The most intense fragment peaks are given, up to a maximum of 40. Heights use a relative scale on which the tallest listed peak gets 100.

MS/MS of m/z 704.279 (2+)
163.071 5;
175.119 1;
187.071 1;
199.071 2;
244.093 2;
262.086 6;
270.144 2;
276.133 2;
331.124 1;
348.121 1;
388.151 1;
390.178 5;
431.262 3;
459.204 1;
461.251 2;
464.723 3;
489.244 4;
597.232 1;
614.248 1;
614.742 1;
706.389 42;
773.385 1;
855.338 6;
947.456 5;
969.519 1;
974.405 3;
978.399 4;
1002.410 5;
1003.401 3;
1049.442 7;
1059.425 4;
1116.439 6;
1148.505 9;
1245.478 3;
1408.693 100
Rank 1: GGSGGSHGGGSGFGGESG (probable)
Elemental formula: C54H78N20O25
Bonds covered: 6 of 17
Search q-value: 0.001
From protein: Keratin, type I cytoskeletal 9 (KRT9, P35527)
Protein positions: 580-597
Organism: Homo sapiens
Cleavage: one end was not made by the enzyme
Identified fragments: y2 at 163.071 | b8 at 597.232 | b12 at 855.338 | b13 at 1002.410 | b14 at 1059.425 | b15 at 1116.439 | b16 at 1245.478 | y4-H2O at 331.124 | y5-H2O at 388.151 | b16-H2O 2+ at 614.248 | a13 at 974.405

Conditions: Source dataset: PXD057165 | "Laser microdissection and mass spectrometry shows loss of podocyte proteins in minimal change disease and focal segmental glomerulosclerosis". The sample comes from Homo sapiens. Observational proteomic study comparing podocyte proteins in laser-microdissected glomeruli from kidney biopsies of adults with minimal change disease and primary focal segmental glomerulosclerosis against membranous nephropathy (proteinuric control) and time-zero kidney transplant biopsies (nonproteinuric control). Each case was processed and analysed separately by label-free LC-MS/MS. Sample details: material: kidney glomeruli (laser-microdissected, FFPE biopsy); clinical group: minimal change disease. Protein cleavage by trypsin. Data acquired on Q Exactive.